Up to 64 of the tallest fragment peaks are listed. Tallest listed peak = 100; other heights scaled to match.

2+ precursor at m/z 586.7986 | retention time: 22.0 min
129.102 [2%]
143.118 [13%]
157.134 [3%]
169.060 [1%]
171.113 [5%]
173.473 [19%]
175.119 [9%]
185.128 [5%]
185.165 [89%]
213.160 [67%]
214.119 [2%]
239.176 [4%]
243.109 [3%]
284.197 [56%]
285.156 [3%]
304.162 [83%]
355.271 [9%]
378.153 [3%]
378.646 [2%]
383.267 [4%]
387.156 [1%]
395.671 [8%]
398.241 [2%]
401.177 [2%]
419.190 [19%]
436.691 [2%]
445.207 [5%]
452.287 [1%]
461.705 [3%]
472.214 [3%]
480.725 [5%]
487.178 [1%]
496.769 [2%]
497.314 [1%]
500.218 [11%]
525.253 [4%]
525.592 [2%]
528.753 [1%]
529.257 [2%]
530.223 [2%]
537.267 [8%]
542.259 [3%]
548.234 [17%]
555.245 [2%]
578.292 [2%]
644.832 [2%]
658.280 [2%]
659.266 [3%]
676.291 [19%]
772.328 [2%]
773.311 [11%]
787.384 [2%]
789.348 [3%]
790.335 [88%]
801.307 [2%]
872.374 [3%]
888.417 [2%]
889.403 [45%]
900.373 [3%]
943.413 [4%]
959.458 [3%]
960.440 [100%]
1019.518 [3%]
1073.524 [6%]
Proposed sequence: VLAVNQEN(+0.98)ER
P(correct): 99%
Mods: deamidation on N8 | Formula: C48H81N15O19 | Precursor mass error: -0.6 ppm | Intensity explained: 90% | Bond coverage: 9 of 9 | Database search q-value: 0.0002 | Organism: Sus scrofa | Order taken from the database: none
Peak annotations:
960.440: y8
185.165: a2
790.335: y6
304.162: y2
213.160: b2
284.197: b3
889.403: y7
419.190: y3
676.291: y5
548.234: y4
143.118: internal-AV-CO
773.311: y6-NH3
175.119: y1
355.271: a4
395.671: y6^2
537.267: y9^2
1073.524: y9
171.113: internal-AV
480.725: y8^2
445.207: y7^2
185.128: internal-LA
383.267: b4
943.413: y8-NH3
157.134: internal-LA-CO
872.374: y7-NH3
243.109: internal-NQ
472.214: y8-NH3^2
659.266: y5-NH3
285.156: internal-AVN
214.119: internal-VN
436.691: y7-NH3^2
398.241: internal-LAVN
401.177: y3-H2O
772.328: y6-H2O
578.292: precursor-NH3^2
658.280: y5-H2O
530.223: y4-H2O
387.156: y6-NH3^2
497.314: b5
487.178: internal-NQEN(+0.98)
528.753: y9-NH3^2

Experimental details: Sampled organism(s): Sus scrofa. Conditions of this sample: material: vocal fold; treatment: native (not decellularized). Digest: trypsin. Data acquired on Orbitrap Fusion.